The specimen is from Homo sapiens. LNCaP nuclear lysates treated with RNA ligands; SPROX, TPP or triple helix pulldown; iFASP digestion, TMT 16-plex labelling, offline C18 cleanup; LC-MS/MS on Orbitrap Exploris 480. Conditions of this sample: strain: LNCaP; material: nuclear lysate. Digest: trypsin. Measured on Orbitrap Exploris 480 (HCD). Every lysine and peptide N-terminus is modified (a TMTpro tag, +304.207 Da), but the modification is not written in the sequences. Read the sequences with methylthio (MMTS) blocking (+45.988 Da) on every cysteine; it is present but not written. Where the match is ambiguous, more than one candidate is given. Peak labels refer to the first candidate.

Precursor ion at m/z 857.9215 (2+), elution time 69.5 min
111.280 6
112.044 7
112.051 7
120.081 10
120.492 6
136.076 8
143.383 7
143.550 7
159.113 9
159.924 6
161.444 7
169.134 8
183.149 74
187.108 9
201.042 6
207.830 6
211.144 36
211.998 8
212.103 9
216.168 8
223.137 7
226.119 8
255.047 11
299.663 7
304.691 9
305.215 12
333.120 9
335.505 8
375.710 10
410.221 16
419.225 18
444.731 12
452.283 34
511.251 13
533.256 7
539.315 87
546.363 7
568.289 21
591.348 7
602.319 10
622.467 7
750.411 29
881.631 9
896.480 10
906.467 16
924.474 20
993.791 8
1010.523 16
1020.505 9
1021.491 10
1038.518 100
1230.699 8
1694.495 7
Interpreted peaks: 255.047: y2 +SC, 452.283: b1 +F, 539.315: b2 +S, 750.411: b4 +PN, 924.474: b6 +SS, 1038.518: b7 +N, 906.467: b6-H2O, 1020.505: b7-H2O, 1021.491: b7-NH3, 896.480: a6, 1010.523: a7, 159.113: VS-CO internal, 183.149: PI-CO internal, 187.108: VS internal, 211.144: PI internal, 212.103: PN internal, 120.081: imm F, 305.215: intact tag
Proposed sequence: FSPNSSNPIIVSC
Chance of being right: 99%
Not ruled out: none in contention
Modified residues: only the fixed ones | Formula: C68[13C]7H120N16[15N]2O23S2 | Monoisotopic mass: 1713.8391 Da | Error: -6.2 ppm | Intensity explained: 62% | Bonds covered: 6 of 12 | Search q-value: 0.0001 | Protein match: Small ribosomal subunit protein RACK1 (RACK1, P63244) | Residues: 156-168 | Taxon: Homo sapiens | Neutral mass: 1713.828 Da | Specificity: one end was not made by the enzyme | Order not fixed by the main ion series: P3-N4, P8-V11, S12-C13